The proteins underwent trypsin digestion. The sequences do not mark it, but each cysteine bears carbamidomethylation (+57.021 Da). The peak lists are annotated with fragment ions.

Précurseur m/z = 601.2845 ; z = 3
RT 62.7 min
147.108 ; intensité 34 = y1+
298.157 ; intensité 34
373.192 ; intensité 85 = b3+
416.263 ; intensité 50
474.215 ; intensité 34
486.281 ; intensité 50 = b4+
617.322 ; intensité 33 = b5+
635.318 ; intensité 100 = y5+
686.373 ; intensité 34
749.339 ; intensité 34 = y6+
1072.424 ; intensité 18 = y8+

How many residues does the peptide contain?
The peptide has 14 residues.

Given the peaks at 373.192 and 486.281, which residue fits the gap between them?
Difference 113.089, in line with leucine or isoleucine (L/I) (residue mass 113.084).

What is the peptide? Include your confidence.
MQLIMLCYNPDFEK (prob. 90%); MQLIMLCYNPDFTR (prob. 5%)

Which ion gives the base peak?
m/z 635.318 = y5+; the last 5 residues (PDFEK), charge 1+.

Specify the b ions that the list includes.
b3, b4 and b5.

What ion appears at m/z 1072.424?
The peak at m/z 1072.424 belongs to y8+, i.e. the last 8 residues (CYNPDFEK), charge 1+.